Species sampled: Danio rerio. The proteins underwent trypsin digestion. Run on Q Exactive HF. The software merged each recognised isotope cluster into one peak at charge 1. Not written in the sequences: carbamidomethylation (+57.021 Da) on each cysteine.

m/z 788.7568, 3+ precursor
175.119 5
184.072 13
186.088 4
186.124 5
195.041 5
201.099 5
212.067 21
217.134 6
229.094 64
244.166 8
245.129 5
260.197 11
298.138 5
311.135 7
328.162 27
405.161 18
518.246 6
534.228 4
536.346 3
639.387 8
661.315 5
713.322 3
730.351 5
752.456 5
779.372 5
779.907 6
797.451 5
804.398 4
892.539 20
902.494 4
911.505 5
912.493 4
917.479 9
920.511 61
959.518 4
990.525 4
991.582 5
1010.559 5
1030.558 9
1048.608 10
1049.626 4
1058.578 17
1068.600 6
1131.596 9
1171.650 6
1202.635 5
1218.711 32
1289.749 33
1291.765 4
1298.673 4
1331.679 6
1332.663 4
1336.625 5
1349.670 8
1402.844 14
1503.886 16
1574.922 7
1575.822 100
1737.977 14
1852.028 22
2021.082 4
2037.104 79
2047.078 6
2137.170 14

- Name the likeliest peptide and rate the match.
  NNVGQNYATIAGLKPGTEYIIK (firm)

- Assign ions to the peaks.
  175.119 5 unassigned
184.072 13 unassigned
186.088 4 int(GQ)
186.124 5 unassigned
195.041 5 unassigned
201.099 5 a2
212.067 21 b2-NH3
217.134 6 unassigned
229.094 64 b2
244.166 8 unassigned
245.129 5 unassigned
260.197 11 y2
298.138 5 unassigned
311.135 7 b3-NH3
328.162 27 b3
405.161 18 unassigned
518.246 6 unassigned
534.228 4 unassigned
536.346 3 y4
639.387 8 unassigned
661.315 5 unassigned
713.322 3 unassigned
730.351 5 unassigned
752.456 5 unassigned
779.372 5 unassigned
779.907 6 unassigned
797.451 5 unassigned
804.398 4 unassigned
892.539 20 unassigned
902.494 4 y8-H2O
911.505 5 unassigned
912.493 4 unassigned
917.479 9 unassigned
920.511 61 y8
959.518 4 unassigned
990.525 4 unassigned
991.582 5 unassigned
1010.559 5 unassigned
1030.558 9 unassigned
1048.608 10 y9
1049.626 4 unassigned
1058.578 17 unassigned
1068.600 6 y20(2+)
1131.596 9 unassigned
1171.650 6 unassigned
1202.635 5 unassigned
1218.711 32 y11
1289.749 33 y12
1291.765 4 unassigned
1298.673 4 unassigned
1331.679 6 unassigned
1332.663 4 unassigned
1336.625 5 unassigned
1349.670 8 unassigned
1402.844 14 y13
1503.886 16 y14
1574.922 7 y15
1575.822 100 unassigned
1737.977 14 y16
1852.028 22 y17
2021.082 4 unassigned
2037.104 79 y19
2047.078 6 unassigned
2137.170 14 unassigned

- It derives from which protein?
  Fibronectin (fn1b, A2CEW3), residues 2064 to 2085.

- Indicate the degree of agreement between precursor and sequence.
  Using the theoretical m/z of 788.7568, one obtains an error of 0.0 ppm.

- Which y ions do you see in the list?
  y2, y4, y8, y9, y11, y12, y13, y14, y15, y16, y17, y19 and y20.